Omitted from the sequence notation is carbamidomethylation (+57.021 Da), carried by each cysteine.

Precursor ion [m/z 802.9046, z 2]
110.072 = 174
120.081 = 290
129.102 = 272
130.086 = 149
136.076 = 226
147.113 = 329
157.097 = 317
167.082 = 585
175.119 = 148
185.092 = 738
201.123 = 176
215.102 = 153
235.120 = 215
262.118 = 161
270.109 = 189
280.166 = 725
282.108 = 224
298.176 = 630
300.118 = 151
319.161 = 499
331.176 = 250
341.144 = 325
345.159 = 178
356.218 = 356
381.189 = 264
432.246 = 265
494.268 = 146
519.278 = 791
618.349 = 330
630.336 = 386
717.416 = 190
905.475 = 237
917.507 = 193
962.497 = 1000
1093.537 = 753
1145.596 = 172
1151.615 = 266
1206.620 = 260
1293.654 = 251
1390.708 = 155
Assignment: VDPSLMGGMVVSIGDK
Certainty: firm
Modifications: none
Chemical formula: C68H117N17O23S2
Monoisotopic mass: 1603.7950 Da
Matched intensity: 71%
Cleavages seen: 12 of 15
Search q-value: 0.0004
Protein: Oligomycin sensitivity conferral protein (LOC118276208, A0A2H1VHR2)
What each peak is: y(1) +K 147.113 | y(3) +GD 319.161 | y(4) +I 432.246 | y(5) +S 519.278 | y(6) +V 618.349 | y(7) +V 717.416 | y(9) +GM 905.475 | y(10) +G 962.497 | y(11) +M 1093.537 | y(12) +L 1206.620 | y(13) +S 1293.654 | y(14) +P 1390.708 | b(2) +VD 215.102 | y(1)-H2O 129.102 | y(1)-NH3 130.086 | int(PS-CO) 157.097 | int(PS-H2O) 167.082 | int(PS) 185.092 | int(SL) 201.123 | int(PSL-H2O) 280.166 | int(DPS-H2O) 282.108 | int(PSL) 298.176 | int(DPS) 300.118 | int(GGMV) 345.159

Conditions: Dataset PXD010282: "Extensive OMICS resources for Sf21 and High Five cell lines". The study covers Spodoptera frugiperda and Trichoplusia ni. Experimental condition: strain: Sf21; material: cells; extract: tryptic peptides, high pH reversed-phase prefractionated; method: MaxQuant Andromeda peak list, HCD FTMS. Proteins were digested with trypsin. Peaks come from MaxQuant's processed lists, in which most multiply charged fragments are given as 1+.